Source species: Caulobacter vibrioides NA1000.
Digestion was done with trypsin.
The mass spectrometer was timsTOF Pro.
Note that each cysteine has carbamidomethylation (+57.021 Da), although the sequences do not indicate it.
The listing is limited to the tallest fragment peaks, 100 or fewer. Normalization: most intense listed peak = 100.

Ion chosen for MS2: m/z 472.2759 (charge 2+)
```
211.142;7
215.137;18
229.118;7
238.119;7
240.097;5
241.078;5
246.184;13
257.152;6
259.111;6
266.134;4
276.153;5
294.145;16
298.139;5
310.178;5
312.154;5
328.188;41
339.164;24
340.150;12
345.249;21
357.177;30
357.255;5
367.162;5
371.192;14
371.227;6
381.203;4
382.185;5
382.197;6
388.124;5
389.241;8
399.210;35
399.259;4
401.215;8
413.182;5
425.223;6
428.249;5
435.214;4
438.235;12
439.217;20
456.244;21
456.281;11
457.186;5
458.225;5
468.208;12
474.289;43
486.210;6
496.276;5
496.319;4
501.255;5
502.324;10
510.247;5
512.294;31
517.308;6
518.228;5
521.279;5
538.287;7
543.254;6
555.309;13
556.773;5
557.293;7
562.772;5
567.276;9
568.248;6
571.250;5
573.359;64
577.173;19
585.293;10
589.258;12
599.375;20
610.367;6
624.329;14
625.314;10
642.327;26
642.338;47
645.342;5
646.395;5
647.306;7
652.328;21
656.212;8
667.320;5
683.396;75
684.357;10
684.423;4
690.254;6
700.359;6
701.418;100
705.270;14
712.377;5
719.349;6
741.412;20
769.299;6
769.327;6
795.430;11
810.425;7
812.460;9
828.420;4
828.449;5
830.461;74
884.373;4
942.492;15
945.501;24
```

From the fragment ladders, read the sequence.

The precursor ion at m/z 472.2759 carries charge 2+, so its neutral mass is 942.537 Da.

The y series goes from the C-terminus, and its starting value is water plus a proton (19.018):
y2 246.184: +227.166 = a gap (could be K + V, in either order)
y3 345.249: +99.065 = V
y4 474.289: +129.040 = E
y5 573.359: +99.070 = V
y6 701.418: +128.059 = Q
y7 830.461: +129.043 = E
Subtract the last y ion from the whole peptide (MH+): 113.08 = L/I

Combined: LEQVEV{227.166}. These steps give only the mass of each gap. L is written for L/I.

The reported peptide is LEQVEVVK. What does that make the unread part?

The gap of 227.166 is VK, calculated 227.163.
Calculated mass 942.539 Da; observed 942.537 Da.

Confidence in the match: 0.99
Identified fragments:
mz,ion
701.418,y6
830.461,y7
573.359,y5
474.289,y4
328.188,int VEV
357.177,int EQV
339.164,int EQV-H2O
345.249,y3
456.244,int QVEV
215.137,a2
371.192,b3
246.184,y2
456.281,y4-H2O
310.178,int VEV-H2O